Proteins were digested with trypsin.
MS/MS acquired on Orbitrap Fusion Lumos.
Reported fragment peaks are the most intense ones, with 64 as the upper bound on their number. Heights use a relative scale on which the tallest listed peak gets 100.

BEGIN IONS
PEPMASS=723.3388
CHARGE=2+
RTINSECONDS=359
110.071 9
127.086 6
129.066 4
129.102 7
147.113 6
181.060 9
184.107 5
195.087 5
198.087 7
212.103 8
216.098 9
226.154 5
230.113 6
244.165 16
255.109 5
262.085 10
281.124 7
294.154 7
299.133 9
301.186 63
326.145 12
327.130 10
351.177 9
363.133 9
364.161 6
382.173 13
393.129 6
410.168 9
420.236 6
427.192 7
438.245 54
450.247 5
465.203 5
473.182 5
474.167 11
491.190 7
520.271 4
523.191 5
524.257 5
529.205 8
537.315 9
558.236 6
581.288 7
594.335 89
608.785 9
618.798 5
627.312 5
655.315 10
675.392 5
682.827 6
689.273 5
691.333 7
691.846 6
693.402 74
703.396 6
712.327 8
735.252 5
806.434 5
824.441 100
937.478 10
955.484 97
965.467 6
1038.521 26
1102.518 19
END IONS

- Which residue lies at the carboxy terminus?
  K, lysine.

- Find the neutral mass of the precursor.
  Subtract 1.00728 from the m/z and multiply the result by 2: 1444.663 Da.

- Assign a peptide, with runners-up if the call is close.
  AGTNM(ox)MMVGVHGPK
Probability: 99%

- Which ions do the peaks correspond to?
  - 110.07: Imm-H
- 129.07: b2
- 129.10: y1-18
- 147.11: y1
- 195.09: int HG
- 198.09: int TN-18
- 212.10: b3-18
- 216.10: int TN
- 226.15: y2-18
- 230.11: b3
- 244.17: y2
- 262.09: int NM(ox)
- 294.15: int GVH
- 301.19: y3
- 326.15: b4-18
- 327.13: b4-17
- 351.18: int GVHG
- 363.13: int TNM(ox)
- 420.24: y4-18
- 427.19: b5-64
- 438.25: y4
- 473.18: b5-18
- 474.17: b5-17
- 491.19: b5
- 537.32: y5
- 558.24: b6-64
- 594.34: y6
- 608.79: y11^2
- 689.27: b7-64
- 691.33: precursor-64^2
- 693.40: y7
- 824.44: y8
- 955.48: y9
- 1038.52: y10-64
- 1102.52: y10

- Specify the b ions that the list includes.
  b2, b3 and b5.